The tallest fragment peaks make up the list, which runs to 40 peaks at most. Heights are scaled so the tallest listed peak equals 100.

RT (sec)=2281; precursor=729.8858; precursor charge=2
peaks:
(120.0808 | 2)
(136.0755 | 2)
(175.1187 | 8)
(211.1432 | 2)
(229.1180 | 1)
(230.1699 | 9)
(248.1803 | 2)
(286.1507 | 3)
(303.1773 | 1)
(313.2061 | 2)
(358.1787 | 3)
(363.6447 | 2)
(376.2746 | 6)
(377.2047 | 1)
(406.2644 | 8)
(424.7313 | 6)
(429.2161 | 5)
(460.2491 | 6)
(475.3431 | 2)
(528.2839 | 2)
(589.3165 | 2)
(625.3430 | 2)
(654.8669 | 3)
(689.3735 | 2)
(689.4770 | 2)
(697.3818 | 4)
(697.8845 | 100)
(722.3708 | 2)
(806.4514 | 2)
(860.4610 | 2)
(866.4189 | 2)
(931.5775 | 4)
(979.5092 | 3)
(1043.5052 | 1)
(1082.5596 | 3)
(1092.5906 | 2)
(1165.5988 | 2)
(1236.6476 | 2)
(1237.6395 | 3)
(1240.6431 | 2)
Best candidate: [TMT6plex]-M[Oxidation]FEYNLIQR (prob. 90%)
Modifications: a TMT 6/10/11-plex tag on the N-terminus and oxidation on M1
Bond coverage: 5 of 8
What each peak is: 120.0808 F immonium, 136.0755 Y immonium, 175.1187 y1, 230.1699 tag ion, 286.1507 y2-NH3, 303.1773 y2, 377.2047 b1, 589.3165 b3-CH4SO, 697.8845 p-CH4SO++, 806.4514 y6, 866.4189 b5-CH4SO, 979.5092 b6-CH4SO, 1043.5052 b6, 1082.5596 y8, 1092.5906 b7-CH4SO

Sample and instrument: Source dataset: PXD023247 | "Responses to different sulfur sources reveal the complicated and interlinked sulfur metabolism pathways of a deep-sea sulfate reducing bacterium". organism=Oceanidesulfovibrio marinus. The sample: run type: fraction series; strain: CS1; material: cells. Proteolysis was carried out with trypsin. MS2 spectra: HCD, acquired on Q Exactive Plus.